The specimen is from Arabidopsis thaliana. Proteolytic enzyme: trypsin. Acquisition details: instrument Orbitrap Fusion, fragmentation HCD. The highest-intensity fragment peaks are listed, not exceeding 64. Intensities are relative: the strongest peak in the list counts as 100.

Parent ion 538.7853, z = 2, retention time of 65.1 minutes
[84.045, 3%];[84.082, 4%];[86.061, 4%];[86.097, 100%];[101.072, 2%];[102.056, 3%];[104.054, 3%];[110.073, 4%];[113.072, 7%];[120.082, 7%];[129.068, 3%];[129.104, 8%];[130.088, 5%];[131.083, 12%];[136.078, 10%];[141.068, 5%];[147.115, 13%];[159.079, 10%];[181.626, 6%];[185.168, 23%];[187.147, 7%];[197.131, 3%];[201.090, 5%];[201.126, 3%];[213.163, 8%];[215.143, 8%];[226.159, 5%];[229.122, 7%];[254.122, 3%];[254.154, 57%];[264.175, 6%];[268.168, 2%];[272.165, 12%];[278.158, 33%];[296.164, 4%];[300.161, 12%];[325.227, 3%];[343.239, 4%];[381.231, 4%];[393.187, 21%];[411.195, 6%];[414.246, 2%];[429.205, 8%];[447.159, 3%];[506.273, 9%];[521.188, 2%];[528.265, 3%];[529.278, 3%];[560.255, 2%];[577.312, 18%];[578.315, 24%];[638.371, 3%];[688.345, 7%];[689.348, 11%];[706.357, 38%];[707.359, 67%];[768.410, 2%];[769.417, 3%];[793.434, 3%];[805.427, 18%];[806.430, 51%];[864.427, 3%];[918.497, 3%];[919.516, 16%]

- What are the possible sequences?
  {"GTLVEAIDMK": "99%"}

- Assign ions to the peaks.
  Imm-E-H2O at 84.045 | Imm-K-NH3 at 84.082 | Imm-L/I at 86.097 | Imm-E at 102.056 | Imm-M at 104.054 | y1-H2O+ at 129.104 | y1-NH3+ at 130.088 | a2+ at 131.083 | b2-H2O+ at 141.068 | y1+ at 147.115 | b2+ at 159.079 | internal-LV-CO at 185.168 | internal-TL-CO at 187.147 | internal-TL-H2O at 197.131 | internal-EA at 201.090 | internal-VE-CO at 201.126 | internal-LV at 213.163 | internal-TL at 215.143 | internal-VE at 229.122 | b3-H2O+ at 254.154 | b3+ at 272.165 | y2+ at 278.158 | internal-VEA at 300.161 | y3+ at 393.187 | internal-EAID at 429.205 | y4+ at 506.273 | y5+ at 577.312 | y6-H2O+ at 688.345 | y6+ at 706.357 | y7+ at 805.427

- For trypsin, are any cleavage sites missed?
  None.

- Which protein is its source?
  Isopentenyl-diphosphate Delta-isomerase II, chloroplastic (IPP2, Q42553), residues 270 to 279 (other genes whose proteins hold it: 3).

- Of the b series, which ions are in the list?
  b2 and b3.